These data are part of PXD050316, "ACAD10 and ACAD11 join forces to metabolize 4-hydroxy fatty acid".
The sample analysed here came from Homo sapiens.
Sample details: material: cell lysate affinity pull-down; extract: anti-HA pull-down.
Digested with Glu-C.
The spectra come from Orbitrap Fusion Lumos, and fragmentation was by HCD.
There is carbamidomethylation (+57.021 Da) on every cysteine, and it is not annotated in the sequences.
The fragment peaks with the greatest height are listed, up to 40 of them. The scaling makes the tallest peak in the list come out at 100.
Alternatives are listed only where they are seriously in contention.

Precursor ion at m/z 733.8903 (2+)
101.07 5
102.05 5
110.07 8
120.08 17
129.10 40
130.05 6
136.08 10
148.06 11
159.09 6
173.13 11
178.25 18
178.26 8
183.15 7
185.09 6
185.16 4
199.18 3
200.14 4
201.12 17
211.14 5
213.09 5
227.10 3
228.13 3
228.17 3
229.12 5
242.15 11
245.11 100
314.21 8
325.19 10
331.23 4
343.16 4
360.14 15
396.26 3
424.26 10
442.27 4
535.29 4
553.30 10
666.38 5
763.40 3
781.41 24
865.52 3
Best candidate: SLLQPLNVEIDPE (high)
Modifications: none; Formula: C65H107N15O23; Theoretical neutral mass: 1465.7664 Da; Explained intensity: 64%; Species: Homo sapiens; Precursor neutral mass: 1465.766 Da; Termini: one end was not made by the enzyme; Order not shown by the fragments: S1-L2, P5-V8, E9-I10
Identified fragments:
245.11 y2
201.12 b2
360.14 y3
242.15 LQ internal
173.13 a2
148.06 y1
325.19 PLN internal
424.26 b4-H2O
553.30 PLNVE internal
314.21 b3
183.15 PL-CO internal
130.05 y1-H2O
185.09 DP-CO internal
213.09 DP internal
101.07 imm Q
666.38 PLNVEI internal
229.12 VE internal
211.14 PL internal
102.05 imm E
442.27 b4
343.16 NVE internal
200.14 LN-CO internal
227.10 y2-H2O
865.52 b8
228.13 LN internal